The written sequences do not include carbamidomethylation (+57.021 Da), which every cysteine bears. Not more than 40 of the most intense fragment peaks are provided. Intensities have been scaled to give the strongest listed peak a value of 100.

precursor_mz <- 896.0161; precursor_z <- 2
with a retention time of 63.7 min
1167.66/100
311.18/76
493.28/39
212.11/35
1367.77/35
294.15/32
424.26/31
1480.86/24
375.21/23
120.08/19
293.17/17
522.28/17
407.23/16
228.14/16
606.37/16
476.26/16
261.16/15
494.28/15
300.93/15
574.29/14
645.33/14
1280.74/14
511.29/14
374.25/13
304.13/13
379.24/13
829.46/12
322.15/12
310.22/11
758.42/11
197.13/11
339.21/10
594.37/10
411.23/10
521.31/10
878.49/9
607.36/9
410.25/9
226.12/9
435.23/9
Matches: {"NPVLSLPQIALAYYTK": "99%"}
PTMs: none
Elemental formula: C85H135N19O23
Mass error: +11.1 ppm
Explained intensity: 72%
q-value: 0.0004
Protein: Transcriptional regulator (CKN69_07425, A0A7Z8G5D8)
Precursor neutral mass: 1790.018 Da
Assignments: 197.13 is internal-PV, 212.11 is b2, 226.12 is internal-PQ, 293.17 is b3-H2O, 294.15 is b3-NH3, 310.22 is internal-PVL, 311.18 is b3, 339.21 is internal-LPQ, 407.23 is b4-NH3, 410.25 is internal-PQIA, 411.23 is y3, 424.26 is b4, 493.28 is b5-H2O, 511.29 is b5, 574.29 is y4, 594.37 is internal-PQIALA, 606.37 is b6-H2O, 645.33 is y5, 758.42 is y6, 829.46 is y7, 1167.66 is y10, 1280.74 is y11, 1367.77 is y12, 1480.86 is y13

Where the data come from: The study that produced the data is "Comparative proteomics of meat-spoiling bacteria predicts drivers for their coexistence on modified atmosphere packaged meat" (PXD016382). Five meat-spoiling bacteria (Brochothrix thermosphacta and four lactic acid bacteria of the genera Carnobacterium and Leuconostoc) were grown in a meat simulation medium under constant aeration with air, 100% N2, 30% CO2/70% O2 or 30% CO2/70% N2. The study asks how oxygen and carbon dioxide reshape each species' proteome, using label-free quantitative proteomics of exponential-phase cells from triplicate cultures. Experimental condition: material: bacterial cells; medium: meat simulation medium; time: exponential growth phase. The proteins were cleaved with trypsin. Acquisition: HCD on Q Exactive HF-X.